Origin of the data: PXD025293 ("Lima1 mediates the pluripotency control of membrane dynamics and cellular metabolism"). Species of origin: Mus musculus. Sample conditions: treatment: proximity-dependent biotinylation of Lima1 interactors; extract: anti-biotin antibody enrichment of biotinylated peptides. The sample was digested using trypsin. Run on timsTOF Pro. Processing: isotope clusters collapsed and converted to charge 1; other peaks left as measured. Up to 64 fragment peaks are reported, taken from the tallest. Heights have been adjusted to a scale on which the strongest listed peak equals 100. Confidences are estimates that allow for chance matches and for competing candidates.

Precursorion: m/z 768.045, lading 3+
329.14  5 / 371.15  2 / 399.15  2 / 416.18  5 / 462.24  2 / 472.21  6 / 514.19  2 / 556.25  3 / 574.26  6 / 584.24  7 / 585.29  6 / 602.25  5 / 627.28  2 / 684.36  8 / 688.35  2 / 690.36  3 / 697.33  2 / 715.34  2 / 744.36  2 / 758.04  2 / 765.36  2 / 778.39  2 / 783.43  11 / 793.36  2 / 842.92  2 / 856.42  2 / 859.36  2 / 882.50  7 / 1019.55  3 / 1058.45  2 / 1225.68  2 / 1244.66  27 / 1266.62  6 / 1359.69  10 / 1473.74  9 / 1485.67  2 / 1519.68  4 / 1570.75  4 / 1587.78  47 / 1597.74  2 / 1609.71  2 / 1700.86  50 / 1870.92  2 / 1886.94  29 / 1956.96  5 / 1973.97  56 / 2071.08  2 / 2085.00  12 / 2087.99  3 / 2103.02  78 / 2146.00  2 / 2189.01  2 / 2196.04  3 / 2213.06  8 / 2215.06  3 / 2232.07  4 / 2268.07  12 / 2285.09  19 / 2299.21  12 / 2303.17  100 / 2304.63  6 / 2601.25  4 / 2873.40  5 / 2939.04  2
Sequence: AQESWLNNDPQHVVVIHC(+57.02)R
ID confidence: 99%
Mods: carbamidomethylation on C18
Chemical formula: C99H152N32O30S
Calculated monoisotopic mass: 2301.1073 Da
Intensity explained: 66%
Protein match: Tensin-3 (Tns3, Q5SSZ5)
Location: 90-108
Species: Mus musculus
Precursor neutral mass: 2301.113 Da
Order not fixed by the main ion series: P10-Q11, H17-R19
Fragment matches:
329.14  5 b3 / 371.15  2 ? / 399.15  2 b4-17 / 416.18  5 b4 / 462.24  2 int. PQHV / 472.21  6 y3 / 514.19  2 ? / 556.25  3 ? / 574.26  6 a5 / 584.24  7 b5-18 / 585.29  6 y4 / 602.25  5 b5 / 627.28  2 ? / 684.36  8 y5 / 688.35  2 ? / 690.36  3 ? / 697.33  2 b6-18 / 715.34  2 b6 / 744.36  2 y18(3+) / 758.04  2 ? / 765.36  2 ? / 778.39  2 ? / 783.43  11 y6 / 793.36  2 ? / 842.92  2 ? / 856.42  2 ? / 859.36  2 ? / 882.50  7 y7 / 1019.55  3 y8 / 1058.45  2 b9 / 1225.68  2 ? / 1244.66  27 y10 / 1266.62  6 ? / 1359.69  10 y11 / 1473.74  9 y12 / 1485.67  2 ? / 1519.68  4 b13 / 1570.75  4 y13-17 / 1587.78  47 y13 / 1597.74  2 ? / 1609.71  2 ? / 1700.86  50 y14 / 1870.92  2 ? / 1886.94  29 y15 / 1956.96  5 y16-17 / 1973.97  56 y16 / 2071.08  2 ? / 2085.00  12 y17-18 / 2087.99  3 ? / 2103.02  78 y17 / 2146.00  2 ? / 2189.01  2 ? / 2196.04  3 ? / 2213.06  8 y18-18 / 2215.06  3 ? / 2232.07  4 ? / 2268.07  12 ? / 2285.09  19 ? / 2299.21  12 ? / 2303.17  100 ? / 2304.63  6 ? / 2601.25  4 ? / 2873.40  5 ? / 2939.04  2 ?